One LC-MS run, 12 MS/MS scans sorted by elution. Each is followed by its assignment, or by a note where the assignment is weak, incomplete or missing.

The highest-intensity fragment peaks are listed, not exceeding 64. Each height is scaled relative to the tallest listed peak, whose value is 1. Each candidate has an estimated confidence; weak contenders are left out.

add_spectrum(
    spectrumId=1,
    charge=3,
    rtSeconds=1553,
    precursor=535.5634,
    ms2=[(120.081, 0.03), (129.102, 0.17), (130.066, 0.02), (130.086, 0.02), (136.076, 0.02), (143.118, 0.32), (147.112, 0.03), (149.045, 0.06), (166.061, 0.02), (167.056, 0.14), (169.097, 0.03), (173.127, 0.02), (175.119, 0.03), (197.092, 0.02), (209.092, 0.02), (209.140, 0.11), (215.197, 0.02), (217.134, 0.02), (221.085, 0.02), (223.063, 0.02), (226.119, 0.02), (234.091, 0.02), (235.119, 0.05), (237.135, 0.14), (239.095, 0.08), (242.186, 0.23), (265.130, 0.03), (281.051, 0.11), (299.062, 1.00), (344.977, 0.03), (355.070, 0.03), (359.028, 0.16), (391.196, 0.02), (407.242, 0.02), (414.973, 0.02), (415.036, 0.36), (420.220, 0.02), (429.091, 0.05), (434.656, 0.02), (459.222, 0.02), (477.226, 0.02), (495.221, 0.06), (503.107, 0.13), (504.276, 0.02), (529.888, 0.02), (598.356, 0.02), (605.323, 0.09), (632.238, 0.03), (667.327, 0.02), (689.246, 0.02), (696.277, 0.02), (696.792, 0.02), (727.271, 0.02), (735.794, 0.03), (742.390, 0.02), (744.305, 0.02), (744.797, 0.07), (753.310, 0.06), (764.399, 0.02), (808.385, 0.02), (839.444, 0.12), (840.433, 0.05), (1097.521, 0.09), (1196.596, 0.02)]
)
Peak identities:
147.112 y1
477.226 y4
632.238 y10^2
696.277 y11^2
753.310 y12^2
434.656 b7^2
129.102 y1-H2O
130.086 y1-NH3
459.222 y4-H2O
744.305 y12-H2O^2
744.797 y12-NH3^2
197.092 b2-NH3
239.095 b4-H2O^2
529.888 precursor-NH3^3
120.081 imm(F)
Hits:
  VNKDDEEFIESNK and a calcium ion in place of two protons (+37.947 Da), position not fixed by the fragments | 0.40
Precursor neutral mass: 1603.668 Da

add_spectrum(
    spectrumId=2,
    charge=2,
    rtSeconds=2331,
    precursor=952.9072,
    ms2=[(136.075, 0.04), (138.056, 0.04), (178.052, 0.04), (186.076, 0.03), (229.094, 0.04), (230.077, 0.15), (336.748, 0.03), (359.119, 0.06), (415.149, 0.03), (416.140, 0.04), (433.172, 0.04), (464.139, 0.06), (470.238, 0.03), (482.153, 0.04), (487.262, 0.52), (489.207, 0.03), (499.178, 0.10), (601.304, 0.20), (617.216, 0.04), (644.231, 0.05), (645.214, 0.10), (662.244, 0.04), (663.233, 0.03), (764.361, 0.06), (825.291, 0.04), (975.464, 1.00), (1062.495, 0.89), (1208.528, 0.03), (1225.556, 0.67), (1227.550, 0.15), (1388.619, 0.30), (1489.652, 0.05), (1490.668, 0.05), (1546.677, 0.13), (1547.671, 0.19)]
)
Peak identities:
487.262 y4
601.304 y5
764.361 y6
975.464 y8
1062.495 y9
1225.556 y10
1388.619 y11
1546.677 y13
230.077 b2
359.119 b3
416.140 b4
470.238 y4-NH3
1208.528 y10-NH3
499.178 b5-H2O
662.244 b6-H2O
489.207 PNYN internal
136.075 imm(Y)
1547.671 y13 iso1
Hits:
  N(+0.98)NEGTYYSPNYNPQSR | 0.55
  NN(+0.98)EGTYYSPNYNPQSR | 0.40
Precursor neutral mass: 1903.800 Da

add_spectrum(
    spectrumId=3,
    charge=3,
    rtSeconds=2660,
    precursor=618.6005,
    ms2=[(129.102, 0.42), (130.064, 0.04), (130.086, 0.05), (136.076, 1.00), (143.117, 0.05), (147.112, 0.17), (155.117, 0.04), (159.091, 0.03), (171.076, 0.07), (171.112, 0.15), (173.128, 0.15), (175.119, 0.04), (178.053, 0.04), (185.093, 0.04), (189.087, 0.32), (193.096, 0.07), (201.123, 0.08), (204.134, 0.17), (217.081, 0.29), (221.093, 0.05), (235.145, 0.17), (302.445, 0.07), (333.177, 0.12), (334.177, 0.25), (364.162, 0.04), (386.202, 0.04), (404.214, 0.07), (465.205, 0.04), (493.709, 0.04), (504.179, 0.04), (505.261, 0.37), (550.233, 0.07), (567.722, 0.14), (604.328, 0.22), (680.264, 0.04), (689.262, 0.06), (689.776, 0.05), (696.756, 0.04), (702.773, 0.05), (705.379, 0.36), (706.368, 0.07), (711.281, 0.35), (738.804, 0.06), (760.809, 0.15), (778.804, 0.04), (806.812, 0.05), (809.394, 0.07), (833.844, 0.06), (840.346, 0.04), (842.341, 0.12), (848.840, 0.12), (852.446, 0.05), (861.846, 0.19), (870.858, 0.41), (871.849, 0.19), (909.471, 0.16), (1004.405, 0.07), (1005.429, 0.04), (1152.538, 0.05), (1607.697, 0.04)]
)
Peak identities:
147.112 y1
204.134 y2
364.162 y3
465.205 y4
809.394 y8
567.722 y11^2
711.281 y14^2
760.809 y15^2
842.341 y16^2
870.858 y17^2
171.112 b2
334.177 b3
129.102 y1-H2O
130.086 y1-NH3
702.773 y14-NH3^2
833.844 y16-NH3^2
861.846 y17-H2O^2
143.117 a2
171.076 TS-H2O internal
173.128 VT-CO internal
189.087 TS internal
193.096 GY-CO internal
201.123 VT internal
221.093 GY internal
136.076 imm(Y)
Hits:
  LGYVTADGETSGSITC(+57.02)GK with a calcium ion in place of two protons (+37.947 Da) (unlocalised) | 0.90
Precursor neutral mass: 1852.780 Da

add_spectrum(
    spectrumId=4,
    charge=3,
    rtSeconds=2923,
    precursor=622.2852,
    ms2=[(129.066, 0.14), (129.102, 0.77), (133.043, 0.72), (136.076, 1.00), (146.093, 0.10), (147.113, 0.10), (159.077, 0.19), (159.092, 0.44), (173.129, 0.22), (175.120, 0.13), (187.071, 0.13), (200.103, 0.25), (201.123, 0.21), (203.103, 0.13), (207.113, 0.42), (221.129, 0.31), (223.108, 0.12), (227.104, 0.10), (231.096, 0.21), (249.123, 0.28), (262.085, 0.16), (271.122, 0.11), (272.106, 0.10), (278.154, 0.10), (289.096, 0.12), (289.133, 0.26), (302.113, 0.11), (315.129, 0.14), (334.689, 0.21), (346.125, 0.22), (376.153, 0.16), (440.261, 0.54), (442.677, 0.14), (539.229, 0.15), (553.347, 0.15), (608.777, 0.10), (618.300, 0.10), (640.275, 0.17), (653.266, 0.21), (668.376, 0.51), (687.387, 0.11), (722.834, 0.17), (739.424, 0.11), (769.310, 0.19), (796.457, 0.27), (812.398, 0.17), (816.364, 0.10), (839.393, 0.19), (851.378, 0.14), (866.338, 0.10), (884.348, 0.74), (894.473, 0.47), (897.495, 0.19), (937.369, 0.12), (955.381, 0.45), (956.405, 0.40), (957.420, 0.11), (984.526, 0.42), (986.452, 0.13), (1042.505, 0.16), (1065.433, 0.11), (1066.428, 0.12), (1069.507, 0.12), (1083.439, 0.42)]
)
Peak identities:
175.120 y1
618.300 y5
1069.507 y9
608.777 y10^2
722.834 y12^2
851.378 y7-H2O
207.113 a2
136.076 imm(Y)
159.092 imm(W)
Hits:
  AYWDIM(+15.99)ISNHQNSNR | 0.30
  GHGATNDLTFTEEVDMK | 0.20
Precursor neutral mass: 1863.834 Da

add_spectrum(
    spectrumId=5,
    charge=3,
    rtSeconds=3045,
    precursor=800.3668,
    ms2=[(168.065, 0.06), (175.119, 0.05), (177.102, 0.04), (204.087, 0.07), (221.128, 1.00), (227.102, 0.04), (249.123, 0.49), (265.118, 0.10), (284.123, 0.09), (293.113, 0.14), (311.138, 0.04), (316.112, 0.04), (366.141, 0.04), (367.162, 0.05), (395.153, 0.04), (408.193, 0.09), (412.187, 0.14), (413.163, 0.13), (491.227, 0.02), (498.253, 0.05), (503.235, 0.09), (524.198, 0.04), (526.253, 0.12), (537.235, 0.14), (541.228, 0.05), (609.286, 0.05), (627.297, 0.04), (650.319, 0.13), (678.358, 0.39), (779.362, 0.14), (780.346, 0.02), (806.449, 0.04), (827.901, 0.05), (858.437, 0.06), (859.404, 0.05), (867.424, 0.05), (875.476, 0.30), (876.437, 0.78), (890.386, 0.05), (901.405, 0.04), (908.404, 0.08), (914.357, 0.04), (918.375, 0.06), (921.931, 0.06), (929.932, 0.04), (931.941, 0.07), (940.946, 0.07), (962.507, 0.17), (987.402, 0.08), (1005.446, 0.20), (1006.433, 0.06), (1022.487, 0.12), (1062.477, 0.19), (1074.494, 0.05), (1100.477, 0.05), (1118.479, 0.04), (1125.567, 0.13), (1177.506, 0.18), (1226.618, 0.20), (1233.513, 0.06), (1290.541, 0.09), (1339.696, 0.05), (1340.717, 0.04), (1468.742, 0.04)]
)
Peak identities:
175.119 y1
678.358 y6
806.449 y7
929.932 y16^2
249.123 b2
412.187 b3
541.228 b4
650.319 y11-H2O^2
221.128 a2
316.112 GEE internal
Hits:
  TFYEP(+15.99)GEEITYSC(+57.02)KPGYVSR | 0.35
Precursor neutral mass: 2398.079 Da

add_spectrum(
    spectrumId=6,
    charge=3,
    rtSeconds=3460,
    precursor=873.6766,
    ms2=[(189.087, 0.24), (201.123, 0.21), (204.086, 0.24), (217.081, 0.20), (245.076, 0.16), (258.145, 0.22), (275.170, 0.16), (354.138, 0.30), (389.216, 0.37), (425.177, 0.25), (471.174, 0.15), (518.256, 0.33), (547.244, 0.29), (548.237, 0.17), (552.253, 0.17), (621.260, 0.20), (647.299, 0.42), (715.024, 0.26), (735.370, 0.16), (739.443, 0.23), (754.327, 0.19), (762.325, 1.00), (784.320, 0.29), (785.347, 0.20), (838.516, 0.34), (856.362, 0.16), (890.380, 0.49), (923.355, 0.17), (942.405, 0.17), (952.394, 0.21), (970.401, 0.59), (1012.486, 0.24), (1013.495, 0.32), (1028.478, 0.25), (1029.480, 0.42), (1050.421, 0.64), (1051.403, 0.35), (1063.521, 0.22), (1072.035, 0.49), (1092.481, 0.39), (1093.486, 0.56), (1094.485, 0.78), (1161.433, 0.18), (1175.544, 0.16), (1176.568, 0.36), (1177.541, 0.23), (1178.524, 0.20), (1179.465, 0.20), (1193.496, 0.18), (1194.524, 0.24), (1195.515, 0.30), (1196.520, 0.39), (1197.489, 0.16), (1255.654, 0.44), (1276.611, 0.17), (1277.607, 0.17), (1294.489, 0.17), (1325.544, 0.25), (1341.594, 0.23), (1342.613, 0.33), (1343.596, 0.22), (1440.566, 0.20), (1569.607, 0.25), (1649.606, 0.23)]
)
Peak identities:
275.170 y2
389.216 y3
518.256 y4
647.299 y5
762.325 y6
890.380 y7
1050.421 y8
1179.465 y9
1294.489 y10
1649.606 y13
217.081 b2
784.320 b6
970.401 b7
1196.520 b9
1325.544 b10
1440.566 b11
1569.607 b12
1051.403 b16^2
258.145 y2-NH3
1161.433 y9-H2O
952.394 b7-H2O
189.087 a2
942.405 a7
471.174 PEED internal
552.253 VEHW internal
Hits:
  DTW(+15.99)VEHWPEEDEC(+57.02)QDEENQK | 0.70
Precursor neutral mass: 2618.008 Da

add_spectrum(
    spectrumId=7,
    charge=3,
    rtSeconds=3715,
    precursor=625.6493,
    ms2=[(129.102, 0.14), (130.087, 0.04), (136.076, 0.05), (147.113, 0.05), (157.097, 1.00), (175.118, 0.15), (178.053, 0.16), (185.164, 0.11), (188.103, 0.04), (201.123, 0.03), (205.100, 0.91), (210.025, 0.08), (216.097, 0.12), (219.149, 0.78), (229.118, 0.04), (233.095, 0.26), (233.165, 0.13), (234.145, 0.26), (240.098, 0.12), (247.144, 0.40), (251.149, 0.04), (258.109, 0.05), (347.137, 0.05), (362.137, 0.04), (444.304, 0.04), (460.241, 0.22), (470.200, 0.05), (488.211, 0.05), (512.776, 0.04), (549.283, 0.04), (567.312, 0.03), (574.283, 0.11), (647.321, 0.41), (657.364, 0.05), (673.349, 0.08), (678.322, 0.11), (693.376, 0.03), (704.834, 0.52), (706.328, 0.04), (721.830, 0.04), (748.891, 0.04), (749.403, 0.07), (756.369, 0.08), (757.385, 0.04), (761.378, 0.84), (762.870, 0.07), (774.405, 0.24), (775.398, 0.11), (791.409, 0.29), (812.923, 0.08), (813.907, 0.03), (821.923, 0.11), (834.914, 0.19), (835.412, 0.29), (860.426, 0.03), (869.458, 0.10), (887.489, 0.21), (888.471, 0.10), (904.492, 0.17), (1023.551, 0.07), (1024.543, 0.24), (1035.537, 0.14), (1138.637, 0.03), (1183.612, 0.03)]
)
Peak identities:
147.113 y1
234.145 y2
460.241 y4
574.283 y5
673.349 y6
774.405 y7
887.489 y8
1024.543 y9
512.776 y9^2
693.376 y12^2
821.923 y14^2
233.095 b2
362.137 b3
129.102 y1-H2O
130.087 y1-NH3
748.891 y13-NH3^2
812.923 y14-H2O^2
205.100 a2
Hits:
  TMEQFTIHLTVNPQ(+0.98)SK | 0.98
Modifications: deamidation on Q14; Precursor mass error: +0.9 ppm; Explained intensity: 29%; Precursor neutral mass: 1873.926 Da

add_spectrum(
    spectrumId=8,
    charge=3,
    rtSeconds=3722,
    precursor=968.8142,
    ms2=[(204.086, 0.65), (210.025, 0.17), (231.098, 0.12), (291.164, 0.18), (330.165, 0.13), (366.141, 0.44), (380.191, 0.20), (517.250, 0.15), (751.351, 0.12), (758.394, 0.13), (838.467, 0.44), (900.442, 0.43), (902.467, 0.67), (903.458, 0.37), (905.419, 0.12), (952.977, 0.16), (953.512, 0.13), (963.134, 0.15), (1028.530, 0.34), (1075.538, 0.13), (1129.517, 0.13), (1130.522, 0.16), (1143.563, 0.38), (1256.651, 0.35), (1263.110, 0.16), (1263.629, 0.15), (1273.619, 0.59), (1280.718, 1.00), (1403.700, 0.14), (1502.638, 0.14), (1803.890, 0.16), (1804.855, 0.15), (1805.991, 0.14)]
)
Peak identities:
291.164 y3
900.442 y8
1028.530 y9
1143.563 y10
1256.651 y11
1403.700 y12
1263.110 y22^2
380.191 b3
517.250 b4
758.394 b6
1130.522 b9
751.351 b13^2
1129.517 y20-NH3^2
963.134 precursor-NH3^3
Hits:
  ELHHLQEQN(+0.98)VSNAFLDKGEFYIGSK | 0.50
  ELHHLQEQ(+0.98)NVSNAFLDKGEFYIGSK | 0.25
  ELHHLQEQNVSN(+0.98)AFLDKGEFYIGSK | 0.05
Precursor neutral mass: 2903.421 Da

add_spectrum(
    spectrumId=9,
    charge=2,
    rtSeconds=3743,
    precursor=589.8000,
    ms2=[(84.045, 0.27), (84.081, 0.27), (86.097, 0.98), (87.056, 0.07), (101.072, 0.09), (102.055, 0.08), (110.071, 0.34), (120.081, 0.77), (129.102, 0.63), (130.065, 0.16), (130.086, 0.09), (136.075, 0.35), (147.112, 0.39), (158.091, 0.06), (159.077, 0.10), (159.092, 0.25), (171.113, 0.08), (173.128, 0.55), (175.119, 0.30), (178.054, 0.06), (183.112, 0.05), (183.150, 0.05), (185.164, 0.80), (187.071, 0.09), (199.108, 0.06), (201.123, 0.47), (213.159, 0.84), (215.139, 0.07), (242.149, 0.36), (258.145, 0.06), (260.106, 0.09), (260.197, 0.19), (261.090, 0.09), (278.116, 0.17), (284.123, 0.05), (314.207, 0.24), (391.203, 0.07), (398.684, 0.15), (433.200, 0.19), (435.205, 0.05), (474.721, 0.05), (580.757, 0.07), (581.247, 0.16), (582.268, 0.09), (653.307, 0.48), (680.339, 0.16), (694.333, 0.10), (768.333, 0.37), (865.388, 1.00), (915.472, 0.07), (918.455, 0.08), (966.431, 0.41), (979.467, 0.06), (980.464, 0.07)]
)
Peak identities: no ion series assigned
Hits: unassigned
Precursor neutral mass: 1177.585 Da

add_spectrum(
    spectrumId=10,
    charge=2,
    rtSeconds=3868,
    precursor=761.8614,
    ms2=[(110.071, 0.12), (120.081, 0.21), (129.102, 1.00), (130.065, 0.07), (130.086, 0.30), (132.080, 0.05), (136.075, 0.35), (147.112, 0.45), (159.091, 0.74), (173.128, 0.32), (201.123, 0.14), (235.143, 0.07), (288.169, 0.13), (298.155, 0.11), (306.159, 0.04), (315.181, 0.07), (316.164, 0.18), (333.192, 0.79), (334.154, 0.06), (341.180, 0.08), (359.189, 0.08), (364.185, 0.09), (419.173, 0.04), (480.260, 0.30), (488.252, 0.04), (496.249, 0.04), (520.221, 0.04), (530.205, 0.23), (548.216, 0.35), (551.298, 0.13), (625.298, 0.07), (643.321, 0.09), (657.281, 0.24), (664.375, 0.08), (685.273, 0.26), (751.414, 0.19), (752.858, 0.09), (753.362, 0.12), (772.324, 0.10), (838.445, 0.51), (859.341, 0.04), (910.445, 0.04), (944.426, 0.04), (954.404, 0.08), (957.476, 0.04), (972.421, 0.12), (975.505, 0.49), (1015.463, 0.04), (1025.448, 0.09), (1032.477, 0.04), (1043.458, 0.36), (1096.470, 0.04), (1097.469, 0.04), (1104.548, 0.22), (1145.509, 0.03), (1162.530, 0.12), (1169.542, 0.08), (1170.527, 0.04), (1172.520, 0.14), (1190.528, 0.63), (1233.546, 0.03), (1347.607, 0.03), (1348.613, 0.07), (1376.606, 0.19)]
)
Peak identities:
147.112 y1
333.192 y2
480.260 y3
551.298 y4
664.375 y5
751.414 y6
838.445 y7
975.505 y8
488.252 y8^2
1104.548 y9
419.173 b3
548.216 b4
685.273 b5
859.341 b7
972.421 b8
1043.458 b9
1190.528 b10
1376.606 b11
129.102 y1-H2O
130.086 y1-NH3
315.181 y2-H2O
316.164 y2-NH3
530.205 b4-H2O
954.404 b8-H2O
1025.448 b9-H2O
1172.520 b10-H2O
520.221 a4
657.281 a5
944.426 a8
1015.463 a9
1162.530 a10
1348.613 a11
752.858 precursor-H2O^2
173.128 SL-CO internal
201.123 SL internal
306.159 FW-CO internal
334.154 FW internal
110.071 imm(H)
120.081 imm(F)
159.091 imm(W)
753.362 precursor-H2O^2 iso1
Hits:
  C(+39.99)FKEHSSLAFWK | 0.70
Precursor neutral mass: 1521.708 Da

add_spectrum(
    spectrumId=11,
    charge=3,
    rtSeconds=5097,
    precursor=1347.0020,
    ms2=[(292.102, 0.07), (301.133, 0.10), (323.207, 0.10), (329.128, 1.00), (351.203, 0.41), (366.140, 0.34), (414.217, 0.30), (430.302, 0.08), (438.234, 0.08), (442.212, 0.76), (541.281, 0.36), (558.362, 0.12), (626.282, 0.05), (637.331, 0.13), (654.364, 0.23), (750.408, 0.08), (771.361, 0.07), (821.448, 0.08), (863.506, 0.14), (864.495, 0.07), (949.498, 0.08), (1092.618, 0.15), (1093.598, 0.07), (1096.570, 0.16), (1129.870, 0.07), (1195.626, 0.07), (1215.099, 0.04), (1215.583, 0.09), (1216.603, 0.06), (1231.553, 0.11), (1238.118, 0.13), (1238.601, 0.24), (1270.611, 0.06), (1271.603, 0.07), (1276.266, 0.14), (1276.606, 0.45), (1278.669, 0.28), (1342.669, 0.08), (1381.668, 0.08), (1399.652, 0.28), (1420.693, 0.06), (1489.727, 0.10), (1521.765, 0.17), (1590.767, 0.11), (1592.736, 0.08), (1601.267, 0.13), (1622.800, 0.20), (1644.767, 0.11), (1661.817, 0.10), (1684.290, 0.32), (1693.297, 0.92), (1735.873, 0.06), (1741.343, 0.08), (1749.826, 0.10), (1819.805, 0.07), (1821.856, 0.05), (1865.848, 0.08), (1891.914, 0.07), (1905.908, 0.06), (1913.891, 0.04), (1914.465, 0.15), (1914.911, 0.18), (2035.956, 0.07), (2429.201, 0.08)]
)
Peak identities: no ion series assigned
Hits: no peptide assigned
Precursor neutral mass: 4037.984 Da

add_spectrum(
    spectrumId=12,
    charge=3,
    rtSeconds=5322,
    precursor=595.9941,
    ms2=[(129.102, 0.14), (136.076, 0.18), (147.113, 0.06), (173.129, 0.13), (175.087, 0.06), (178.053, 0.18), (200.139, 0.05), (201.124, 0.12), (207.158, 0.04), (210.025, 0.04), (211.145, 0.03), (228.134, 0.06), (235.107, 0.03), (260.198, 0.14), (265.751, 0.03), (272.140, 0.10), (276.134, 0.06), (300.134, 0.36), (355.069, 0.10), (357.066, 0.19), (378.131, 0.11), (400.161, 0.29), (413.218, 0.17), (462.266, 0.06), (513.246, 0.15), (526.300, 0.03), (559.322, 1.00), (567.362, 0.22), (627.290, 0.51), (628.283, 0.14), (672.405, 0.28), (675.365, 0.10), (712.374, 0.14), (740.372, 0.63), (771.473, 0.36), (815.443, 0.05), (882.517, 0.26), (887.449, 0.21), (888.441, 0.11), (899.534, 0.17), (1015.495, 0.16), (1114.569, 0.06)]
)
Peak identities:
147.113 y1
260.198 y2
462.266 y3
559.322 y4
672.405 y5
771.473 y6
899.534 y7
400.161 b3
513.246 b4
627.290 b5
740.372 b6
887.449 b7
1015.495 b8
1114.569 b9
129.102 y1-H2O
882.517 y7-NH3
235.107 a2
712.374 a6
200.139 IN-CO internal
211.145 LP internal
228.134 IN internal
272.140 PW(+15.99)-CO internal
276.134 FQ internal
300.134 PW(+15.99) internal
413.218 LPW(+15.99) internal
526.300 LPW(+15.99)L internal
Hits:
  DFHINLFQVLPW(+15.99)LK | 0.75
Precursor neutral mass: 1784.960 Da

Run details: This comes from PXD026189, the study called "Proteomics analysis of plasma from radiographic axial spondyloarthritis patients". The biological source of the sample is Homo sapiens. Conditions of this sample: material: depleted plasma; treatment: adalimumab; clinical group: axial spondyloarthritis, non-responder. The proteins underwent trypsin digestion. Note that the instrument was Q Exactive HF.